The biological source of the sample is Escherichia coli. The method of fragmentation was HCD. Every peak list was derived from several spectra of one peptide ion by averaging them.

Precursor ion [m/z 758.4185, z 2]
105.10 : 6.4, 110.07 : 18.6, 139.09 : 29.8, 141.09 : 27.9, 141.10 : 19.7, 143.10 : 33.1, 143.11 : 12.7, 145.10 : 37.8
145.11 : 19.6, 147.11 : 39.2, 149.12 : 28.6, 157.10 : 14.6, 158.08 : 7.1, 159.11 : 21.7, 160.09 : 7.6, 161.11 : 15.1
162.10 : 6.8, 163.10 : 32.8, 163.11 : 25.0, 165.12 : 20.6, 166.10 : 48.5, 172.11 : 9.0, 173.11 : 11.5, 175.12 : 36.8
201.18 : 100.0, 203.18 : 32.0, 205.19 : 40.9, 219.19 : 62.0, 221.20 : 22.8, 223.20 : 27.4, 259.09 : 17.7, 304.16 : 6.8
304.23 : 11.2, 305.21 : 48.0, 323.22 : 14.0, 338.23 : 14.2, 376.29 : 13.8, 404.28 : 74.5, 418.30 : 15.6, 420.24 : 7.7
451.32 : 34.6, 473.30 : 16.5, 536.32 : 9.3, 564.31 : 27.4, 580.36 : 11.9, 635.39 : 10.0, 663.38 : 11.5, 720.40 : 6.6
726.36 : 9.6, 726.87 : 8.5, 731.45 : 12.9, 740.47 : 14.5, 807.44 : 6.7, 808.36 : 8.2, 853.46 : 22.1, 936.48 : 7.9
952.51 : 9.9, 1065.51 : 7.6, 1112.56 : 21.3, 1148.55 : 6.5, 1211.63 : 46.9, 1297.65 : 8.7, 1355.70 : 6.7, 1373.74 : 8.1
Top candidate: [iTRAQ8plex]-VC[Carbamidomethyl]VGSEEK[iTRAQ8plex], probability 99%
PTMs: an iTRAQ 8-plex tag on the N-terminus, carbamidomethylation on C2 and an iTRAQ 8-plex tag on K8; Matched intensity: 24%; From protein: Glutathione reductase (gor, P06715); Position in protein: 394-401; Taxon: Escherichia coli; Order not shown by the fragments: none
Fragment ions: 404.28 -> b1 | 305.21 -> tag ion | 451.32 -> y1 | 564.31 -> b2 | 853.46 -> y5 | 1112.56 -> y7 | 376.29 -> a1 | 580.36 -> y2 | 663.38 -> b3 | 635.39 -> a3 | 952.51 -> y6 | 536.32 -> a2 | 936.48 -> b6 | 1065.51 -> b7 | 807.44 -> b5 | 720.40 -> b4